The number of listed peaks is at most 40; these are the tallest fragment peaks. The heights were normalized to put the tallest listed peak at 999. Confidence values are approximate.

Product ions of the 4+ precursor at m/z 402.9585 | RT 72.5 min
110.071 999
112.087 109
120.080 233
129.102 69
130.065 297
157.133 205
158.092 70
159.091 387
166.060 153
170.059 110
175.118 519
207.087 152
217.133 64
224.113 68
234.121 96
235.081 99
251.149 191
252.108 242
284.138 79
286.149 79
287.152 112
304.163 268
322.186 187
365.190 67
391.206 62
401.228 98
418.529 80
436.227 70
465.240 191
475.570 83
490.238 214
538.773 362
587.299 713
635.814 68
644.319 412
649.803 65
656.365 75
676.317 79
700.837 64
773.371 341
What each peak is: 175.12 [y1 +R] | 304.16 [y2 +E] | 490.24 [y3 +W] | 676.32 [y4 +W] | 773.37 [y5 +P] | 465.24 [y6^2 +R] | 538.77 [y7^2 +F] | 587.30 [y8^2 +P] | 644.32 [y9^2 +N] | 475.57 [y10^3 +H] | 322.19 [b3 +AIH] | 436.23 [b4 +N] | 158.09 [y1-NH3] | 286.15 [y2-H2O] | 157.13 [a2] | 224.11 [int. HN-CO] | 251.15 [int. IH] | 252.11 [int. HN] | 284.14 [int. PW] | 365.19 [int. IHN] | 401.23 [int. PFR] | 110.07 [immonium H] | 112.09 [immonium R-NH3] | 120.08 [immonium F] | 159.09 [immonium W]
Top candidate: AIHNPFRPWWER
Conf.: confident, 99%
Molecular formula: C77H105N23O16; Calculated mass: 1607.8110 Da; Error: -3.8 ppm; Backbone bonds with an ion: 10 of 11; Precursor neutral mass: 1607.805 Da

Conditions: Species listed for the study: Mycobacterium tuberculosis and Homo sapiens. Recorded for this sample: extract: FASP tryptic digest. Enzyme: trypsin. Data were collected with HCD fragmentation on Q Exactive.